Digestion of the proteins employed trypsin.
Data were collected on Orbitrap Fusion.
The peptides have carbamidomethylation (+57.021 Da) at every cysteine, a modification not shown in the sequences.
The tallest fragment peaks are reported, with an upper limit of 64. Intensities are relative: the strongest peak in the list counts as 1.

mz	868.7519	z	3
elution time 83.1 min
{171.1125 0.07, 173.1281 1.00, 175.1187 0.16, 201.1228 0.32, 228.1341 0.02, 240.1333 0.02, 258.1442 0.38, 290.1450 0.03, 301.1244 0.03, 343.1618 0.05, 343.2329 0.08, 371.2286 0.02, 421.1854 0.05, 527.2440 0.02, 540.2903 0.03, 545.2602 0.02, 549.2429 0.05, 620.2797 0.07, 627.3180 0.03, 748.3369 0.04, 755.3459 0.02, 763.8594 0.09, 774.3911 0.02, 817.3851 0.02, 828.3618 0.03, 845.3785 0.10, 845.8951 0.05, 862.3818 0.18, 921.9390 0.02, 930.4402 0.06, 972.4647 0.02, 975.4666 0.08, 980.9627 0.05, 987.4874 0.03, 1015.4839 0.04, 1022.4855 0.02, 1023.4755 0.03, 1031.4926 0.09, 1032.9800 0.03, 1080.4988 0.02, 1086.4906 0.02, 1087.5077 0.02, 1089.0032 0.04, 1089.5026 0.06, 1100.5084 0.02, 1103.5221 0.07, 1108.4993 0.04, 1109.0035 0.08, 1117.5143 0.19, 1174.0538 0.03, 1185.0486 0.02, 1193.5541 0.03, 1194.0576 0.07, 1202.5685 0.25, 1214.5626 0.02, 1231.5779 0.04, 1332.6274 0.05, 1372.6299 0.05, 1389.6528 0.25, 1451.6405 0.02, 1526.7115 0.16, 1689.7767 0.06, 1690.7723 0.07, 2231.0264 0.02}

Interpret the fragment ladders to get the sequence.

Precursor m/z 868.7519 at 3+ works out to 2603.234 Da neutral mass.

y series read C-terminus first; origin at water plus a proton (19.018):
y1 175.1187: +156.1009 = R
y2 290.1450: +115.0263 = D
y3 421.1854: +131.0404 = M
y4 549.2429: +128.0575 = Q
y5 620.2797: +71.0368 = A
y6 748.3369: +128.0572 = Q
y7 862.3818: +114.0449 = N
y8 975.4666: +113.0848 = L/I
y9 1103.5221: +128.0555 = Q
y10 1231.5779: +128.0558 = Q
y11 1332.6274: +101.0495 = T
y12 1389.6528: +57.0254 = G
y13 1526.7115: +137.0587 = H
y14 1689.7767: +163.0652 = Y
From: last y ion; to: whole peptide (MH+); difference: 914.46 = an unresolved gap

b ladder, read from the N-terminal end, beginning with a proton (1.007):
b2 201.1228: +200.1155 = tentatively L/I + S, or T + V, order unknown
b3 258.1442: +57.0214 = G
b4 371.2286: +113.0844 = L/I

Given the precursor mass, the b ion at 371.2286 and the y ion at 1689.7767 break bonds that are 544.24 apart: an unresolved gap

These steps get as far as {200.1155}GL{544.24}YHGTQQLNQAQMDR, leaving the gaps open. Leu and Ile weigh the same, so both are written L.

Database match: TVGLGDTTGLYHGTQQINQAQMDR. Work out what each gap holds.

200.1155 Da is TV, whose residues add up to 200.116.
544.24 Da is GDTTGL, whose residues add up to 544.249.
Whole peptide: calculated 2603.240 Da, measured 2603.234.

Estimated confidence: very strong
Labelled peaks: 171.1125 = internal-GL, 173.1281 = a2, 175.1187 = y1, 201.1228 = b2, 228.1341 = internal-IN, 240.1333 = b3-H2O, 258.1442 = b3, 290.1450 = y2, 343.1618 = internal-GLGD, 343.2329 = a4, 371.2286 = b4, 421.1854 = y3, 549.2429 = y4, 620.2797 = y5, 748.3369 = y6, 755.3459 = y13-NH3 2+, 763.8594 = y13 2+, 862.3818 = y7, 930.4402 = y16 2+, 975.4666 = y8, 980.9627 = y17 2+, 1022.4855 = y18-H2O 2+, 1031.4926 = y18 2+, 1080.4988 = y19-NH3 2+, 1086.4906 = y9-NH3, 1089.0032 = y19 2+, 1089.5026 = y19 2+ isotope, 1103.5221 = y9, 1108.4993 = y20-H2O 2+, 1109.0035 = y20-NH3 2+, 1117.5143 = y20 2+, 1174.0538 = y21 2+, 1193.5541 = y22-H2O 2+, 1194.0576 = y22-NH3 2+, 1202.5685 = y22 2+, 1214.5626 = y10-NH3, 1231.5779 = y10, 1332.6274 = y11, 1372.6299 = y12-NH3, 1389.6528 = y12, 1526.7115 = y13, 1689.7767 = y14, 1690.7723 = y14 isotope